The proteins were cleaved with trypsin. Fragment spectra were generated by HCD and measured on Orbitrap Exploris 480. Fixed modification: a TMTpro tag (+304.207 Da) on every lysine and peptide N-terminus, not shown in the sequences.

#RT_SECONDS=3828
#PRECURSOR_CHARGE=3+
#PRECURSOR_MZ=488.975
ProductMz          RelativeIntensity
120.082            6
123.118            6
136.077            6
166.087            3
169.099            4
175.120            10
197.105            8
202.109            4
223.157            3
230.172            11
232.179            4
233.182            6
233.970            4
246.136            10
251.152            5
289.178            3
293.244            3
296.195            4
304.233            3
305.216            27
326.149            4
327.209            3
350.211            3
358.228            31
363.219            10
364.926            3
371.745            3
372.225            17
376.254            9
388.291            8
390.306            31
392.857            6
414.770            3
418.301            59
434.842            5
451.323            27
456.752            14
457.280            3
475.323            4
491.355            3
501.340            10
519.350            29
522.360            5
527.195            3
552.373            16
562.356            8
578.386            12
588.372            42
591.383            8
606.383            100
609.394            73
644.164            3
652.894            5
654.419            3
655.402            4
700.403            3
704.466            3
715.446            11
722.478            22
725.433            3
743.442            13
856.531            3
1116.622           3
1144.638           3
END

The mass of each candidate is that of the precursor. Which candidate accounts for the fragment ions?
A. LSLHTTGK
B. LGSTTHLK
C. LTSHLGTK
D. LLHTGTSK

The peptide is LTSHLGTK (C). b and y ion matches: 4 for A, 4 for B, 11 for C and 2 for D.

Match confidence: 99%
Peak labels:
- b3, 606.383
- y3, 609.394
- b1, 418.301
- b3-H2O, 588.372
- a1, 390.306
- b2, 519.350
- y1, 451.323
- whole tag, 305.216
- y4, 722.478
- b4^2+, 372.225
- y2, 552.373
- b4, 743.442
- a3, 578.386
- a4, 715.446
- b4-H2O^2+, 363.219
- b2-H2O, 501.340
- y3-H2O, 591.383
- internal HL, 251.152
- y3-H2O^2+, 296.195
- internal TSH, 326.149
- b5, 856.531
- a2, 491.355
- internal HL-CO, 223.157
- y4-H2O, 704.466
- b4-H2O, 725.433
- b6^2+, 457.280